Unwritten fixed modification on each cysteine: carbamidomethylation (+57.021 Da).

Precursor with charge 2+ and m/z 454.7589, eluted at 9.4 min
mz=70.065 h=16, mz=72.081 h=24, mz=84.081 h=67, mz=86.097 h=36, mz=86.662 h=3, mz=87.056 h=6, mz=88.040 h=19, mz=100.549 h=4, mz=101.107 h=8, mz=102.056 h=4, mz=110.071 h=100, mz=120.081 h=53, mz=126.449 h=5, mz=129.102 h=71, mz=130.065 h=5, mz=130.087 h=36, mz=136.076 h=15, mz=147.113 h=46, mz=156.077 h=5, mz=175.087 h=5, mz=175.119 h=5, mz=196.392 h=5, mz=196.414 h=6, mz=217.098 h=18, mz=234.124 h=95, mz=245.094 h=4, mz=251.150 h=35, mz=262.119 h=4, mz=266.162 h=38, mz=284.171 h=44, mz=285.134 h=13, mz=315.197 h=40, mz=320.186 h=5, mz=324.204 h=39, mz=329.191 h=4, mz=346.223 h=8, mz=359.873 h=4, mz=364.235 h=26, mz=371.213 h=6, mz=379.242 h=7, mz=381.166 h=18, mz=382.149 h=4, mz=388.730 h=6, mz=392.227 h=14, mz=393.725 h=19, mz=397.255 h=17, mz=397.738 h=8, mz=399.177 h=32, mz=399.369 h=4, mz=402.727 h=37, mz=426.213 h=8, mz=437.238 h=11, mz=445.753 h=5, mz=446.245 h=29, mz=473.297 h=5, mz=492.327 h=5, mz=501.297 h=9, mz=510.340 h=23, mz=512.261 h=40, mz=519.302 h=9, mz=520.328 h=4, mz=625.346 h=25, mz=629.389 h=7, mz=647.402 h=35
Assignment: NFHLIHK - 0.99
Explained intensity: 75%
Backbone bonds with an ion: 6 of 6
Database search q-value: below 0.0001
Protein: Multifunctional fusion protein (SMACR_02805, A0A8S9A1V2)
Location: 351-357
Protein's organism: Sordaria macrospora
Measured neutral mass: 907.503 Da
Residues whose order the peaks leave open: none
Peak annotations: 147.113 [y1], 284.171 [y2], 397.255 [y3], 510.340 [y4], 647.402 [y5], 324.204 [y5 2+], 397.738 [y6 2+], 262.119 [b2], 399.177 [b3], 512.261 [b4], 625.346 [b5], 129.102 [y1-H2O], 130.087 [y1-NH3], 266.162 [y2-H2O], 379.242 [y3-H2O], 492.327 [y4-H2O], 245.094 [b2-NH3], 381.166 [b3-H2O], 382.149 [b3-NH3], 87.056 [a1], 234.124 [a2], 445.753 [precursor-H2O 2+], 446.245 [precursor-NH3 2+], 251.150 [internal HL], 285.134 [internal FH], 364.235 [internal HLI], 501.297 [internal HLIH], 84.081 [immonium K-NH3], 86.097 [immonium L/I], 101.107 [immonium K], 110.071 [immonium H], 120.081 [immonium F]

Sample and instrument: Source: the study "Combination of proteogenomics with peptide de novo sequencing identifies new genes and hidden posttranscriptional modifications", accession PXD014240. The sample analysed here came from Sordaria macrospora. Sample details: strain: R19027 (wild type); genotype: wild type; genome: PRJNA391581; material: mycelium; time: 7 days; medium: BMM liquid medium; method: trypsin digestion, pH 8. The enzyme used for digestion was trypsin.